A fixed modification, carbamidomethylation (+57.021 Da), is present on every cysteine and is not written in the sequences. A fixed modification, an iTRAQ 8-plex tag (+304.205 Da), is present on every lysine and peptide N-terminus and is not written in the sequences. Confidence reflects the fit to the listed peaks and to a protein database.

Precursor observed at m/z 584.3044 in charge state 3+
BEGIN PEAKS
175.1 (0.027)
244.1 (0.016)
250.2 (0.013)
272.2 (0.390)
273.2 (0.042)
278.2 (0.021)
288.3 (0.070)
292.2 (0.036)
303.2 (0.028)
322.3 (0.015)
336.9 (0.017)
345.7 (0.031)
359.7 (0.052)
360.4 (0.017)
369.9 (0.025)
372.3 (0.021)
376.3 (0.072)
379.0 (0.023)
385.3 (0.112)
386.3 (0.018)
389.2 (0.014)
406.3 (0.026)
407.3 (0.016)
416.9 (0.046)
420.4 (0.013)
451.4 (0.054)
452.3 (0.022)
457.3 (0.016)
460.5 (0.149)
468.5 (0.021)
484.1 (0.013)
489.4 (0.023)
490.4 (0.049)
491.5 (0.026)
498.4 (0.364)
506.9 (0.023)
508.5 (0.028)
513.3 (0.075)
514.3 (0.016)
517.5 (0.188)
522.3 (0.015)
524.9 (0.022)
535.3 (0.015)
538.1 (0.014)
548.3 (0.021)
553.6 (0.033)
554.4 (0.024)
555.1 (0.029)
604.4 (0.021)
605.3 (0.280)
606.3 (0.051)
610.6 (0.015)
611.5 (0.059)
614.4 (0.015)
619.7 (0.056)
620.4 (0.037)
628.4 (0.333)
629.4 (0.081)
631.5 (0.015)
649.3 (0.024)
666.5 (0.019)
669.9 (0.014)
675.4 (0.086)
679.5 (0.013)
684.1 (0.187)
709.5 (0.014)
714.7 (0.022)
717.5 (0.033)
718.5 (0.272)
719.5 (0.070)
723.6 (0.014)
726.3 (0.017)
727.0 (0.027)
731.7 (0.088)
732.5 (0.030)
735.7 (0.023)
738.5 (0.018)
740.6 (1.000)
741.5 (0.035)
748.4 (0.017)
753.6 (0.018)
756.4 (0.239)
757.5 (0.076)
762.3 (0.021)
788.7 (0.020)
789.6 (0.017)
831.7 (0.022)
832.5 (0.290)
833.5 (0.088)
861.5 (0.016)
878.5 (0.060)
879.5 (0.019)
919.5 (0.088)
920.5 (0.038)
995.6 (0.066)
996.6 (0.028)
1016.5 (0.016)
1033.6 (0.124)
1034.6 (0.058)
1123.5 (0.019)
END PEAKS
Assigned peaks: b10 2+ (740.6), y2 (272.2), b6 2+ (498.4), y5 (628.4), b5 (832.5), b3 (605.3), b4 (718.5), y6 (756.4), y8 2+ (517.5), b9 2+ (684.1), y7 2+ (460.5), y8 (1033.6), y3 (385.3), y7 (919.5), b5 isotope (833.5), y5 isotope (629.4), y6 isotope (757.5), b1 (376.3), b4 isotope (719.5), b6 (995.6), y8 isotope (1034.6), b3 isotope (606.3), b2 (490.4), y7 isotope (920.5), b6 isotope (996.6), y1 (175.1), y6 2+ (379.0), y3 isotope (386.3)
Rank 1: ANDINYQDQIPR (prob. 99%)
Modified residues: only the fixed ones
Chemical formula: C68[13C]7H119N22[15N]O25
Residues whose order the peaks leave open: D8-Q9

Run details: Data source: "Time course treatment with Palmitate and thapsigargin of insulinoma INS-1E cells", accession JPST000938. The sample derives from Rattus rattus. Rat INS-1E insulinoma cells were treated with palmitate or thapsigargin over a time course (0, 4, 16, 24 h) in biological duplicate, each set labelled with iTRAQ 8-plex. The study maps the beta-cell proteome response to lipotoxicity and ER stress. Proteins digested, iTRAQ 8-plex labelled, pooled, fractionated by liquid chromatography (fractions each run separately), analysed by LC-MS/MS on LTQ Orbitrap Velos. The peptides result from digestion with trypsin. Acquisition details: instrument LTQ Orbitrap Velos, fragmentation CID. Fragment tolerance: 0.5 m/z.